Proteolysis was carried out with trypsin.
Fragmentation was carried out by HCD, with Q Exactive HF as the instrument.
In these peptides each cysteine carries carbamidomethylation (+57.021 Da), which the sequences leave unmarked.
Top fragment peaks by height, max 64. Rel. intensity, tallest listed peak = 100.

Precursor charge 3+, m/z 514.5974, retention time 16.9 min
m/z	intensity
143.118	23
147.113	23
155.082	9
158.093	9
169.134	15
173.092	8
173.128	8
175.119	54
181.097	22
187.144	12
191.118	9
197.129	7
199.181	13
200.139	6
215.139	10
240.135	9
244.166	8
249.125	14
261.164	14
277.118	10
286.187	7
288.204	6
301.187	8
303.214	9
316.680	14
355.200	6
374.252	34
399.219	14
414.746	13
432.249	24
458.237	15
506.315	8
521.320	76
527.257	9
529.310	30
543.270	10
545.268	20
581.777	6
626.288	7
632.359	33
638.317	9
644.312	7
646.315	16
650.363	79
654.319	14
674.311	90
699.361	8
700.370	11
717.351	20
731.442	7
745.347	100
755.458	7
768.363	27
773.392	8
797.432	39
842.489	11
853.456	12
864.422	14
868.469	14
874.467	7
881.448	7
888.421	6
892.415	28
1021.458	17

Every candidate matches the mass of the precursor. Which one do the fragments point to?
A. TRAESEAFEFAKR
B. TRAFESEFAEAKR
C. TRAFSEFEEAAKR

A

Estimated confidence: 99%
Annotation: 158.09 [y1-NH3] | 175.12 [y1] | 200.14 [AK internal] | 249.13 [FE-CO internal] | 261.16 [y4^2+] | 277.12 [FE internal] | 286.19 [y2-NH3] | 303.21 [y2] | 316.68 [y5-H2O^2+] | 374.25 [y3] | 399.22 [y6^2+] | 458.24 [b4] | 521.32 [y4] | 527.26 [b5-H2O] | 545.27 [b5] | 646.32 [a6] | 650.36 [y5] | 674.31 [b6] | 717.35 [a7] | 745.35 [b7] | 797.43 [y6] | 864.42 [a8] | 868.47 [y7] | 892.42 [b8] | 1021.46 [b9]